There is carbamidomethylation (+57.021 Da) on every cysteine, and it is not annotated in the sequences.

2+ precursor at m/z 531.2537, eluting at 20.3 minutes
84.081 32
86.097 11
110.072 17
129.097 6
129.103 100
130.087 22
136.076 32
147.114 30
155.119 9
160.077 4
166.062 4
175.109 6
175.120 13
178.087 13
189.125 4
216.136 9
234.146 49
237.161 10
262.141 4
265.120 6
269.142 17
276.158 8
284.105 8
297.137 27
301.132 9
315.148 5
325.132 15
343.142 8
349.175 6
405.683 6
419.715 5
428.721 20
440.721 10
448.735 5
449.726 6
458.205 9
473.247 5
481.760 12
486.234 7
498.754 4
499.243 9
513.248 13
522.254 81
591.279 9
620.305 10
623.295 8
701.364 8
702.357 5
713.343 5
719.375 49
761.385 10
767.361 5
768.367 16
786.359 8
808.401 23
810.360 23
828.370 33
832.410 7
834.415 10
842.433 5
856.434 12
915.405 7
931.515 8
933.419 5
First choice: [+42.0106]-YHVRDDSK
Assignment confidence: 0.90
Modified residues: acetylation on the N-terminus; Intensity explained: 65%; Backbone bonds with an ion: 6 of 7; Observed mass: 1060.493 Da
Fragment annotation: 84.08 K-NH3 immonium | 110.07 H immonium | 129.10 y1-H2O | 130.09 y1-NH3 | 136.08 Y immonium | 147.11 y1 | 178.09 a1 | 216.14 y2-H2O | 234.15 y2 | 315.15 a2 | 325.13 b2-H2O | 343.14 b2 | 349.18 y3 | 405.68 b6-H2O++ | 419.72 y7-H2O++ | 428.72 y7++ | 458.21 b7++ | 486.23 int(VRDD) | 522.25 parent-H2O++ | 620.31 y5 | 701.36 y6-H2O | 713.34 b5 | 719.38 y6 | 810.36 b6-H2O | 828.37 b6 | 856.43 y7 | 915.41 b7

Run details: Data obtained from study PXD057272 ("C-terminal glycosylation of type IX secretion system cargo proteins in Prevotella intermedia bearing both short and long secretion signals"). Sample species: Prevotella intermedia ATCC 25611 = DSM 20706. The peptides result from digestion with trypsin. Data acquired on Orbitrap Fusion Lumos.